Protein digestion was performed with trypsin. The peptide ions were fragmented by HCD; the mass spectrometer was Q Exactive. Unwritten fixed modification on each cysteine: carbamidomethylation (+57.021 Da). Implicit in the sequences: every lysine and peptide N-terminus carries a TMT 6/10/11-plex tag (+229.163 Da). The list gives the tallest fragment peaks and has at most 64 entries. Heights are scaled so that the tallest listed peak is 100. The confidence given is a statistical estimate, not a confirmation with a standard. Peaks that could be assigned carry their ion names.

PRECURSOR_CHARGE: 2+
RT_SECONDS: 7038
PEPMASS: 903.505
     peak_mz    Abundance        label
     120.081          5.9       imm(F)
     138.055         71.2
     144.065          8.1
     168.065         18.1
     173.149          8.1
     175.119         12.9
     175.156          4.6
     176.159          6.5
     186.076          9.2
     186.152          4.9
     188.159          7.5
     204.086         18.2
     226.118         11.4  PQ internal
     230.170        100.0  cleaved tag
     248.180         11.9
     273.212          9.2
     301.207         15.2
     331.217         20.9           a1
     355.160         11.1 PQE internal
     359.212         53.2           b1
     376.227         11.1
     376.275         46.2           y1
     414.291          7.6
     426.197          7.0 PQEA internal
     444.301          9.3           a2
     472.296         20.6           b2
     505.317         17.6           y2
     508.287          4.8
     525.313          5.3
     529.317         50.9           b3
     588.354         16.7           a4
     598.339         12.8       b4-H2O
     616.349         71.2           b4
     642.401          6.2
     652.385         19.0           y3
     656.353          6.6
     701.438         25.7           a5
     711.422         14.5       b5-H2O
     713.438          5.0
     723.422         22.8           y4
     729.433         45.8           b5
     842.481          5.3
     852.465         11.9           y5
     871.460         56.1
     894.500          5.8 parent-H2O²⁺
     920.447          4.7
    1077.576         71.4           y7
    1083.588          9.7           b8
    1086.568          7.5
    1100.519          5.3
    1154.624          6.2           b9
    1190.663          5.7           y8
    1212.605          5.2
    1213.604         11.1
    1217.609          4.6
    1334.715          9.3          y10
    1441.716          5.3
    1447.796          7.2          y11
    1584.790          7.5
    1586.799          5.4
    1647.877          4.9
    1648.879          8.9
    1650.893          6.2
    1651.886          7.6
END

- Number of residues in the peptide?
  Length: 12 residues.

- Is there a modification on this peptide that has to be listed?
  The answer is no.

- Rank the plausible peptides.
  ELGSLPQEAFEK
Certainty: 0.99

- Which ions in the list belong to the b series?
  b1, b2, b3, b4, b5, b8 and b9.

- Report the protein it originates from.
  Structural maintenance of chromosomes protein 3 (Smc3, Q9CW03), residues 945 to 956.

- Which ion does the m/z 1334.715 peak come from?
  The ion y10 gives the peak at m/z 1334.715; it corresponds to the last 10 residues (GSLPQEAFEK), charge 1+.

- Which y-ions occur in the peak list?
  y1, y2, y3, y4, y5, y7, y8, y10 and y11.